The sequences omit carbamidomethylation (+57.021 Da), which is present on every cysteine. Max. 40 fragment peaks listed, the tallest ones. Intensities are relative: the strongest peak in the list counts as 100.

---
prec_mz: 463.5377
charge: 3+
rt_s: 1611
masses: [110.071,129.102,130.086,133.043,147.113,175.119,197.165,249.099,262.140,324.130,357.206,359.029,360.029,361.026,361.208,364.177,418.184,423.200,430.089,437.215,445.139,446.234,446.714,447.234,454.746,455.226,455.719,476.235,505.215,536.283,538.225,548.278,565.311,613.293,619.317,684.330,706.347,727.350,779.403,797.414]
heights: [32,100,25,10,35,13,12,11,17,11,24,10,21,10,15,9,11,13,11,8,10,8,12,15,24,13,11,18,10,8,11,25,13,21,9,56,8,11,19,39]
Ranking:
1. HGGPSSCSATGTNR (fairly confident)
Modified residues: only the fixed ones
Elemental formula: C52H85N21O22S
Calculated mass: 1387.5899 Da
Matched intensity: 18%
Backbone bonds with an ion: 5 of 13
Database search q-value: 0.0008
Taxon: Achromobacter lyticus
Observed mass: 1387.591 Da
Peptide ends: one end was not made by the enzyme
Interpreted peaks: 175.119 = y(1)+ | 447.234 = y(4)+ | 548.278 = y(5)+ | 619.317 = y(6)+ | 706.347 = y(7)+ | 418.184 = b(5)-H2O+ | 505.215 = b(6)-H2O+ | 110.071 = immonium H | 133.043 = immonium C(cam)

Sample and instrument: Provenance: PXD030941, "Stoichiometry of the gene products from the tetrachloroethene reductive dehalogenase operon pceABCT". organism=Dehalobacter restrictus. Sonication lysis, ultracentrifugation into soluble and membrane fractions, RapiGest, reduction/alkylation, Trypsin/LysC digestion, C18 stage tip; nanoLC C18 150 min gradient on Orbitrap Exploris 480, DDA top10 HCD. Peptides were generated by digestion with trypsin. The spectra come from Orbitrap Exploris 480, and fragmentation was by HCD.